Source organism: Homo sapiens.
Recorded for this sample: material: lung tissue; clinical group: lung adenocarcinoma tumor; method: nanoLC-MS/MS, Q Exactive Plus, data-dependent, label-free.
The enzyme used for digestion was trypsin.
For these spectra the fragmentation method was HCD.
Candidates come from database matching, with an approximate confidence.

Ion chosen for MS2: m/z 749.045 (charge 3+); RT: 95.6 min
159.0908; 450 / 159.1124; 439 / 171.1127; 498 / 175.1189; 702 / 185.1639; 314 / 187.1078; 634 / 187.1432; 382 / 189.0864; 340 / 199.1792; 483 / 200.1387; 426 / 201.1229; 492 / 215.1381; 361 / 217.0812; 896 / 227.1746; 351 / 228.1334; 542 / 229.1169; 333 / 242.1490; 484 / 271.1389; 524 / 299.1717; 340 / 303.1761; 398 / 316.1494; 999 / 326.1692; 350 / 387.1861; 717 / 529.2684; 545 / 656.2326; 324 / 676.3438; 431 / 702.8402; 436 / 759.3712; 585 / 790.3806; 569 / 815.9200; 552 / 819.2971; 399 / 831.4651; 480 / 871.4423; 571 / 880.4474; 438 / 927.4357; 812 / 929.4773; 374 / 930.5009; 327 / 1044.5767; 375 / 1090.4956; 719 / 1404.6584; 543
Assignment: TDVAVQ[+0.9840]IISNIYHNFPEQR
How sure: 0.80
Other possibilities: TDVAVQIISNIYHNFPEQR with an M+1 precursor [0.20]
Taxon: Homo sapiens; Precursor neutral mass: 2244.113 Da
Fragment ions (top candidate): {"171.1127": "int VA", "175.1189": "y1", "189.0864": "a2", "199.1792": "int II-CO", "200.1387": "int NI-CO", "201.1229": "int IS", "217.0812": "b2", "227.1746": "int II", "228.1334": "int NI", "229.1169": "int VQ[+0.9840]", "303.1761": "y2", "316.1494": "b3", "387.1861": "b4", "529.2684": "y4", "676.3438": "y5", "702.8402": "y11(2+)", "759.3712": "y12(2+)", "790.3806": "y6", "815.9200": "y13(2+)", "871.4423": "y14-H2O(2+)", "880.4474": "y14(2+)", "927.4357": "y7", "1090.4956": "y8", "1404.6584": "y11"}